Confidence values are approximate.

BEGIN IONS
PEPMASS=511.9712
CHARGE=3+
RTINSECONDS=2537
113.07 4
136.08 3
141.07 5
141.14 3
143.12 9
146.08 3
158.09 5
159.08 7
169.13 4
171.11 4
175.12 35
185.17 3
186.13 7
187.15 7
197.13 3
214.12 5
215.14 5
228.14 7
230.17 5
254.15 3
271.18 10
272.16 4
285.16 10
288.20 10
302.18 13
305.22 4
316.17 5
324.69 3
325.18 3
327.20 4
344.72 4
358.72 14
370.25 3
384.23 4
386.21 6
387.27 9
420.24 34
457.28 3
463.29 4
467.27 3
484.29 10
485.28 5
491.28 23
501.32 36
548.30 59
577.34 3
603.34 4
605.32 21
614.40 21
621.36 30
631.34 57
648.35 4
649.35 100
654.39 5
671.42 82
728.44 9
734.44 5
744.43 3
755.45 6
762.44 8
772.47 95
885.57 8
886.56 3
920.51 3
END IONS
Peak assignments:
ion	m/z
int. GT-H2O	141.07
int. GL-CO	143.12
y(1)-NH3	158.09
int. GT	159.08
int. GL	171.11
y(1)	175.12
int. NV-CO	186.13
int. TI-CO	187.15
int. TI-H2O	197.13
int. NV	214.12
int. TI	215.14
int. LN	228.14
int. GTI-H2O	254.15
y(2)-NH3	271.18
int. GTI	272.16
int. GLN	285.16
y(2)	288.20
tag ion	305.22
int. LNV	327.20
y(3)-NH3	370.25
int. GLNV	384.23
int. TGLN	386.21
y(3)	387.27
b(1)	420.24
a(2)	463.29
y(4)-NH3	484.29
b(2)	491.28
y(4)	501.32
b(3)	548.30
y(5)	614.40
a(4)	621.36
b(4)-H2O	631.34
b(4)	649.35
y(6)-NH3	654.39
y(6)	671.42
a(5)	734.44
b(5)-H2O	744.43
b(5)	762.44
y(7)	772.47
b(7)	920.51
Plausible peptides:
- (tmtpro)-DAGTITGLNVLR [firm]
Molecular formula: C60[13C]7H117N17[15N]2O21
Monoisotopic mass: 1532.8847 Da
Precursor mass error: +4.6 ppm
Cleavages seen: 11 of 11
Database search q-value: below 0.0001
Order not shown by the fragments: none

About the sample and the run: The sample material stems from Mus musculus. Sample details: material: medial prefrontal cortex. Enzymatic digestion was performed using trypsin. Instrument: Orbitrap Fusion Lumos.